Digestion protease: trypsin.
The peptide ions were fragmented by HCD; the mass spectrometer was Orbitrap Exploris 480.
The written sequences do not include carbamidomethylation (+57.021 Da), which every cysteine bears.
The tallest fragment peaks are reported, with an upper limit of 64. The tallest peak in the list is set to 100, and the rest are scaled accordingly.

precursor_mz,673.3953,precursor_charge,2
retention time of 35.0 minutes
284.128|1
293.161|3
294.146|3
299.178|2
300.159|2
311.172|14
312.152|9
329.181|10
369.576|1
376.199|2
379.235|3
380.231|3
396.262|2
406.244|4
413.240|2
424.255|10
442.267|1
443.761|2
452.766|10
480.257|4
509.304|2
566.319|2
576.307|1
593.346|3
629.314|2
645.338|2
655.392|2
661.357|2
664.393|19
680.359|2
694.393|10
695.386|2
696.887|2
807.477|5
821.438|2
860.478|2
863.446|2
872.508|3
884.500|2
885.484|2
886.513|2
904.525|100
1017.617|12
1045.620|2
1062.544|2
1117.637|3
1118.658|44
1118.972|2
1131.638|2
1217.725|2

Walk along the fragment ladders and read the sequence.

With a charge of 2+, the precursor at m/z 673.3953 amounts to 1344.776 Da as a neutral molecule.

y ladder, read from the C-terminal end, beginning with water plus a proton (19.018):
y(n) 480.257: +461.239 = an unread stretch
y(n) 593.346: +113.089 = L/I
y(n) 694.393: +101.047 = T
y(n) 807.477: +113.084 = L/I
y(n) 904.525: +97.048 = P
y(n) 1017.617: +113.092 = L/I
y(n) 1118.658: +101.041 = T
y(n) 1217.725: +99.067 = V
From the final y ion to the full peptide (MH+): 128.06 = Q

b series, N-terminal residue first, counted from a proton (1.007):
b(n) 329.181: +328.174 = an unread stretch
b(n) 442.267: +113.086 = L/I

The steps fix QVTLPLTL<461.239>, where a mass stands for residues that they leave open. L is written for L/I.

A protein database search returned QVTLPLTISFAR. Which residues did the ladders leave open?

461.239 = SFAR (calculated 461.239)
Total: 1344.777 Da calculated, 1344.776 Da from the precursor.

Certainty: 0.99
Interpreted peaks: 480.257: y4; 593.346: y5; 694.393: y6; 807.477: y7; 904.525: y8; 452.766: y8^2; 1017.617: y9; 509.304: y9^2; 1118.658: y10; 1217.725: y11; 329.181: b3; 442.267: b4; 376.199: y3-NH3; 576.307: y5-NH3; 886.513: y8-H2O; 443.761: y8-H2O^2; 311.172: b3-H2O; 312.152: b3-NH3; 424.255: b4-H2O; 664.393: precursor-H2O^2